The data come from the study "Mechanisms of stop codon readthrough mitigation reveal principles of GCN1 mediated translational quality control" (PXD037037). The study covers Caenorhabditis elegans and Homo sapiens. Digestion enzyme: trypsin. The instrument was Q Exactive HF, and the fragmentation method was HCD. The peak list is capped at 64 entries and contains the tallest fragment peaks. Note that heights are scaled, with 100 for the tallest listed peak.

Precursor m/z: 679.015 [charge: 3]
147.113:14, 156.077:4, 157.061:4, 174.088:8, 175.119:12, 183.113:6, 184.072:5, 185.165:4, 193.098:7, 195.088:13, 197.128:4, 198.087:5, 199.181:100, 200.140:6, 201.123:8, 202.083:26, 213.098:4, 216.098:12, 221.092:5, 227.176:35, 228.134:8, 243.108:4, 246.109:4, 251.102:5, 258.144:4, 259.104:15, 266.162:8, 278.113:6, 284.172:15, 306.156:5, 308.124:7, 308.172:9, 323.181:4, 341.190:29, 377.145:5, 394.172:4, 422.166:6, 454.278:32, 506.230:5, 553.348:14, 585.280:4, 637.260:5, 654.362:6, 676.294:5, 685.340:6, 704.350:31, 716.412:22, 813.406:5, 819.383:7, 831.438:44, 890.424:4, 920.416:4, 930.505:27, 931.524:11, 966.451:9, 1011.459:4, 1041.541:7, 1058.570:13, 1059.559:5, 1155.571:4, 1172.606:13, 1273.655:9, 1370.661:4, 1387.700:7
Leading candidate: LLNSGYNTNQVDYVLGHK (almost certain)
Modifications: none | Molecular formula: C90H139N25O29 | Calculated mass: 2034.0171 Da | Explained intensity: 75% | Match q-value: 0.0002 | Order taken from the database: N3-Y6
Assignments: 199.181 -> a2 | 831.438 -> y7 | 227.176 -> b2 | 454.278 -> y4 | 341.190 -> y3 | 930.505 -> y8 | 202.083 -> internal-NS | 716.412 -> y6 | 284.172 -> y2 | 259.104 -> internal-NSG | 147.113 -> y1 | 553.348 -> y5 | 1172.606 -> y10 | 195.088 -> internal-GH | 1058.570 -> y9 | 216.098 -> internal-NT | 308.172 -> internal-LGH | 1273.655 -> y11 | 228.134 -> internal-LN | 174.088 -> internal-NS-CO | 266.162 -> y2-H2O | 1041.541 -> y9-NH3 | 1387.700 -> y12 | 308.124 -> internal-SGY | 193.098 -> internal-GY-CO | 422.166 -> internal-NSGY | 278.113 -> internal-YN | 200.140 -> internal-LN-CO | 198.087 -> internal-NT-H2O | 184.072 -> internal-NS-H2O | 221.092 -> internal-GY | 243.108 -> internal-NQ | 1370.661 -> y12-NH3 | 1155.571 -> y10-NH3 | 323.181 -> y3-H2O